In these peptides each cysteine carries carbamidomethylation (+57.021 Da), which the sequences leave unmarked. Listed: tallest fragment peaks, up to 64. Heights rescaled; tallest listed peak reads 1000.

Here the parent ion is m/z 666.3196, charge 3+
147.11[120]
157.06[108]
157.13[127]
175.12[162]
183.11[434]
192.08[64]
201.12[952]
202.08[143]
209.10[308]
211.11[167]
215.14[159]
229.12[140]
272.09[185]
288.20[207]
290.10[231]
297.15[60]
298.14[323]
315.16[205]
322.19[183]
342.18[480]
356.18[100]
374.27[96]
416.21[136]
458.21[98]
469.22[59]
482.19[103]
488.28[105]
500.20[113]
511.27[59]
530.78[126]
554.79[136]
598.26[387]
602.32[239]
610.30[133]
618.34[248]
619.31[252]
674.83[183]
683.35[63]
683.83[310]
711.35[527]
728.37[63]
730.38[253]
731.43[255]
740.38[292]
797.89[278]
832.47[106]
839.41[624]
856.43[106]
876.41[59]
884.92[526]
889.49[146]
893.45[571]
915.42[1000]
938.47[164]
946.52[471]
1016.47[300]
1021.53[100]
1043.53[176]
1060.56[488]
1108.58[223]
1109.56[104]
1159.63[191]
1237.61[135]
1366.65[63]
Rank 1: EVSSDLEESKYQNAELR, probability 99%
Modifications: none
Elemental formula: C83H133N23O34
Monoisotopic mass: 1995.9385 Da
Cleavages seen: 13 of 16
Residues whose order the peaks leave open: E1-V2, A14-E15
Peaks accounted for: 201.12 [a2] | 893.45 [y7] | 884.92 [y15++] | 298.14 [b3-H2O] | 683.83 [y11++] | 740.38 [y12++] | 797.89 [y13++] | 730.38 [y6] | 619.31 [y10++] | 602.32 [y5] | 290.10 [int(SSD)] | 1108.58 [y9] | 288.20 [y2] | 272.09 [int(SSD-H2O)] | 674.83 [y11-H2O++] | 211.11 [b2-H2O] | 175.12 [y1] | 229.12 [b2] | 554.79 [y9++] | 1237.61 [y10] | 610.30 [y10-H2O++] | 500.20 [b5-H2O] | 488.28 [y4] | 1021.53 [y8] | 1366.65 [y11] | 876.41 [y7-NH3] | 511.27 [y8++]
Probable second peptide in the scan: AHIM[Oxidation]EIQVNGGTIEDKVK [z=3] - 147.11 [y1] | 209.10 [b2] | 322.19 [b3] | 374.27 [y3] | 469.22 [b4] | 598.26 [b5] | 618.34 [y5] | 711.35 [b6] | 832.47 [y7] | 839.41 [b7] | 889.49 [y8] | 938.47 [b8] | 946.52 [y9] | 1060.56 [y10] | 1159.63 [y11]

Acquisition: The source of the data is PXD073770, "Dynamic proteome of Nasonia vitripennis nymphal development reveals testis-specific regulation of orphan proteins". Sample species: Nasonia vitripennis. Proteins were cut into peptides with trypsin. The mass spectrometer used for acquisition was Q Exactive HF.